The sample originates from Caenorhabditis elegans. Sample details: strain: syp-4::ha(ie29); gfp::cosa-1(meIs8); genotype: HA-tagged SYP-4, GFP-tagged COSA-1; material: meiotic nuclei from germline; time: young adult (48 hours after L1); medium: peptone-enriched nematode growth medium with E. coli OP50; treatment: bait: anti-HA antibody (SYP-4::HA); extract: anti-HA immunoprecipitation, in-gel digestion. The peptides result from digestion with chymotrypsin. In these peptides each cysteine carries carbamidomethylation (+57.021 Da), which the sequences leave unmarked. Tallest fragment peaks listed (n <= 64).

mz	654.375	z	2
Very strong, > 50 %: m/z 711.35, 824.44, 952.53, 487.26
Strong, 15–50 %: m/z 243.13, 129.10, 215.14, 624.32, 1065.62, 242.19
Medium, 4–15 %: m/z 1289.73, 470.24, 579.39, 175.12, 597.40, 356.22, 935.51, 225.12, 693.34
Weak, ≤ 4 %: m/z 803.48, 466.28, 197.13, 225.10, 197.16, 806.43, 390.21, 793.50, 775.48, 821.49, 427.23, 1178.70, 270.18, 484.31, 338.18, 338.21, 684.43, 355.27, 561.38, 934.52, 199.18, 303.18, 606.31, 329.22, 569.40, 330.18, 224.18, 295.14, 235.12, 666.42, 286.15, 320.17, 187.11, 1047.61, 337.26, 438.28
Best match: ELIKISHPSQR
Certainty: 0.99
Next best: none
PTMs: none
Chemical formula: C57H98N18O17
Calculated monoisotopic mass: 1306.7357 Da
Explained intensity: 88%
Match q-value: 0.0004
Precursor neutral mass: 1306.735 Da
Peptide ends: one end was not made by the enzyme
Stretches of unproven order: none
What each peak is:
175.12  y1
215.14  a2
225.10  int SH
225.12  b2-H2O
235.12  int HP
242.19  int IK
243.13  b2
286.15  y2-NH3
303.18  y2
320.17  int ISH-H2O
329.22  int KIS
338.18  int ISH
338.21  b3-H2O
355.27  int LIK
356.22  b3
390.21  y3
466.28  int KISH
470.24  y4-NH3
484.31  b4
487.26  y4
569.40  a5
579.39  b5-H2O
597.40  b5
606.31  y5-H2O
624.32  y5
666.42  b6-H2O
684.43  b6
693.34  y6-H2O
711.35  y6
793.50  a7
803.48  b7-H2O
806.43  y7-H2O
821.49  b7
824.44  y7
934.52  y8-H2O
935.51  y8-NH3
952.53  y8
1047.61  y9-H2O
1065.62  y9
1178.70  y10